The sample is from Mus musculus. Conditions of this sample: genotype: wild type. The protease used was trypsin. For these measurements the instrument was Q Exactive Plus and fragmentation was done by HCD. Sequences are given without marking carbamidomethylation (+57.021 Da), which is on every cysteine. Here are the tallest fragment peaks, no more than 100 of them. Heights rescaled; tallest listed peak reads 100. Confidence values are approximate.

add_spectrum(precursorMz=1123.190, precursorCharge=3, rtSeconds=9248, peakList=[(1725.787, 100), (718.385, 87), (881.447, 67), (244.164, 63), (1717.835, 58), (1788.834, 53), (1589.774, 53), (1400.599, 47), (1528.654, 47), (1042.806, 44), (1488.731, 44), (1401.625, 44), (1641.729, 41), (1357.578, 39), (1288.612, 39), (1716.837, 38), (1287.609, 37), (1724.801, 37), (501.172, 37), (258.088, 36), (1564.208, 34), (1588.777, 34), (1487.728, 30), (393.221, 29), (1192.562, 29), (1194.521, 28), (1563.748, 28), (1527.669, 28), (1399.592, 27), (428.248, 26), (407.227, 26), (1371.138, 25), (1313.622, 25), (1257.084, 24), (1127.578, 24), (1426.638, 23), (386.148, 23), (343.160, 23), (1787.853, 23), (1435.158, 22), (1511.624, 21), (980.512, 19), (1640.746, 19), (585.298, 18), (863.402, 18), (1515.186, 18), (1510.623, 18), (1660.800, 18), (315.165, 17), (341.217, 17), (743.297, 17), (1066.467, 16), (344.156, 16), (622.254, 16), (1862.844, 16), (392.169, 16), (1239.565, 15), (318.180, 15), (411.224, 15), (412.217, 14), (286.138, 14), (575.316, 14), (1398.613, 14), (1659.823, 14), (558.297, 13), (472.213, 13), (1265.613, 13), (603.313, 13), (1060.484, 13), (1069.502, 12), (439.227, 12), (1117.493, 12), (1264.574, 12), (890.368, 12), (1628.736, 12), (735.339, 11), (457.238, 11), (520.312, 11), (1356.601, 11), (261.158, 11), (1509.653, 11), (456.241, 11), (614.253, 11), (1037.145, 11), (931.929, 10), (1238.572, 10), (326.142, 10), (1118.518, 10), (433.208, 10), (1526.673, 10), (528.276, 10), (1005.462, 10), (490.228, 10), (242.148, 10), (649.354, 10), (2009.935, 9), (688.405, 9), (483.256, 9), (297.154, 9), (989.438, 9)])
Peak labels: nothing assigned
Peptide: unknown
Observed mass: 3366.548 Da